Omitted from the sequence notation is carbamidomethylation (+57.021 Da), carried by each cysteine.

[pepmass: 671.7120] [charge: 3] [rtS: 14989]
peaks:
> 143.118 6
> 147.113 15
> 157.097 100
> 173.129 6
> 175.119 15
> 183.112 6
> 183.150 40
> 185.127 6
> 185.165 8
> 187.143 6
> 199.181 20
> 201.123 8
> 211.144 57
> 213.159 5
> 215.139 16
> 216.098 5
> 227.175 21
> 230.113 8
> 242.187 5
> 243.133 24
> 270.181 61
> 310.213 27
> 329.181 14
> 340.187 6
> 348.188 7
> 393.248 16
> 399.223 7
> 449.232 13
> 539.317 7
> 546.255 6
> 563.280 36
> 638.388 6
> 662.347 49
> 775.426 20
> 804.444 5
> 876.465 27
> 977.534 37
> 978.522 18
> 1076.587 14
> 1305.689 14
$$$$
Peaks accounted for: y1+ = 147.113, y3+ = 348.188, y4+ = 449.232, y5+ = 563.280, y6+ = 662.347, y7+ = 775.426, y8+ = 876.465, y9+ = 977.534, y10+ = 1076.587, y12+ = 1305.689, b1+ = 157.097, b2+ = 270.181, b3+ = 399.223, y5-NH3+ = 546.255, a2+ = 242.187, int(VT-CO) = 173.129, int(VT-H2O) = 183.112, int(PL-CO) = 183.150, int(LV-CO) = 185.165, int(TL-CO) = 187.143, int(VT) = 201.123, int(PL) = 211.144, int(LV) = 213.159, int(TL) = 215.139, int(NT) = 216.098, int(TQ) = 230.113, int(LE) = 243.133, int(PLV) = 310.213, int(VTQ) = 329.181, int(LEP) = 340.187, int(PLVTQ) = 539.317, int(PLVTQV) = 638.388
Sequences that fit:
1. (carb)-LLEPLVTQVTTLVNTSNK [firm, 99%]
PTMs: carbamylation on the N-terminus; Calculated mass: 2012.1154 Da; Mass error: -0.6 ppm; Explained intensity: 86%; Backbone bonds with an ion: 13 of 17; From protein: Catenin alpha-2 (CTNNA2, P26232); Observed mass: 2012.114 Da; Residues the ladder does not order: P4-V6, T7-Q8, S16-N17

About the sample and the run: The sample analysed here came from Homo sapiens. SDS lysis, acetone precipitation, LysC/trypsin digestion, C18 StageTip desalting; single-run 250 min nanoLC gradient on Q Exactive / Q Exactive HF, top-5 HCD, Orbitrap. Recorded for this sample: material: cell line; strain: OVSAHO. Peptides were generated by digestion with trypsin. The peptide ions were fragmented by HCD.